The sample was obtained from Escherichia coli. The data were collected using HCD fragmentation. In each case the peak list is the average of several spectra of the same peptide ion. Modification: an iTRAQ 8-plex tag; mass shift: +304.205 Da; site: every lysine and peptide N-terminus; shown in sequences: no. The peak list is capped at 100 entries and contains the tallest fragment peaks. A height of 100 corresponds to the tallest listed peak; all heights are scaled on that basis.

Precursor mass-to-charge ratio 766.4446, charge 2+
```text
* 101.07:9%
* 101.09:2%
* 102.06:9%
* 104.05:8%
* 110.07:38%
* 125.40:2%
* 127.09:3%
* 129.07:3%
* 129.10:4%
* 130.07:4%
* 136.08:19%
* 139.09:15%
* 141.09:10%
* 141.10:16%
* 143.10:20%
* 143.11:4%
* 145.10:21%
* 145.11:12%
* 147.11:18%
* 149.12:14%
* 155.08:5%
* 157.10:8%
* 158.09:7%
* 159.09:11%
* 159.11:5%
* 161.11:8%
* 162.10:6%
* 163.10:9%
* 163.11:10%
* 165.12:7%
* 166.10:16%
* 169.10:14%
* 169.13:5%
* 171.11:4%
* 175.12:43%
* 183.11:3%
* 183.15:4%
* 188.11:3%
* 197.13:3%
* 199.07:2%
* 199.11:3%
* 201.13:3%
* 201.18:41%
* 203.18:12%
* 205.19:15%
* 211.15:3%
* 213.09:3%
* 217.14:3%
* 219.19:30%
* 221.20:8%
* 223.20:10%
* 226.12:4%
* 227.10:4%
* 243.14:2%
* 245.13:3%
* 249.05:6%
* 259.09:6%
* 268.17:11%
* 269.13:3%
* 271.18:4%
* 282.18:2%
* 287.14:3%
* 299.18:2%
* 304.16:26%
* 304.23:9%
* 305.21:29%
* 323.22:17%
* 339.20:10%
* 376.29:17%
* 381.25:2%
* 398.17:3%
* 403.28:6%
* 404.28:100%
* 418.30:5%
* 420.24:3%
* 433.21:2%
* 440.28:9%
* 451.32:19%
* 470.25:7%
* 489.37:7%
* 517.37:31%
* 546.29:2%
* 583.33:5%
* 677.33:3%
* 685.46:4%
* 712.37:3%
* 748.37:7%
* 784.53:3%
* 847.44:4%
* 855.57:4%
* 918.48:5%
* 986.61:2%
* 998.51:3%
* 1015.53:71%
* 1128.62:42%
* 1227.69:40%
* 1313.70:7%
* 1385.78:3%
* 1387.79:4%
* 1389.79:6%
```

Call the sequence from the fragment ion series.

The precursor at m/z 766.4446, charge 2+, has a neutral mass of 1530.875 Da.

Reading from the C-terminal end, the y series starts at water plus a proton (19.018):
y1 175.12: +156.10 = R
y2 304.16: +129.04 = E
y3 433.21: +129.05 = E
y4 546.29: +113.08 = L/I
y5 677.33: +131.04 = M
y6 748.37: +71.04 = A
y7 847.44: +99.07 = V
y8 918.48: +71.04 = A
y9 1015.53: +97.05 = P
y10 1128.62: +113.09 = L/I
From the last y ion up to MH+: 403.26 = V with the terminal +304.21

b ions in order from the N-terminus, measured from a proton (1.007):
b1 404.28: +403.27 = V with the terminal +304.21
b2 517.37: +113.09 = L/I
b4 685.46: +168.09 = possibly A + P
b5 784.53: +99.07 = V
b6 855.57: +71.04 = A
b7 986.61: +131.04 = M

The assignment is VLPAVAMLEER, and calculation gives its mass as 1530.875 Da. The masses do not tell L from I, so that choice is not read from the ladders.

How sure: 0.99
Fragment annotation: 102.06 imm. E, 104.05 imm. M, 158.09 y1-NH3, 175.12 y1, 268.17 internal-PAV, 282.18 internal-LPA, 287.14 y2-NH3, 304.16 y2, 305.21 whole tag, 339.20 internal-PAVA, 376.29 a1, 381.25 internal-LPAV, 404.28 b1, 433.21 y3, 470.25 internal-PAVAM, 489.37 a2, 517.37 b2, 546.29 y4, 583.33 internal-PAVAML, 677.33 y5, 685.46 b4, 748.37 y6, 784.53 b5, 847.44 y7, 855.57 b6, 918.48 y8, 986.61 b7, 998.51 y9-NH3, 1015.53 y9, 1128.62 y10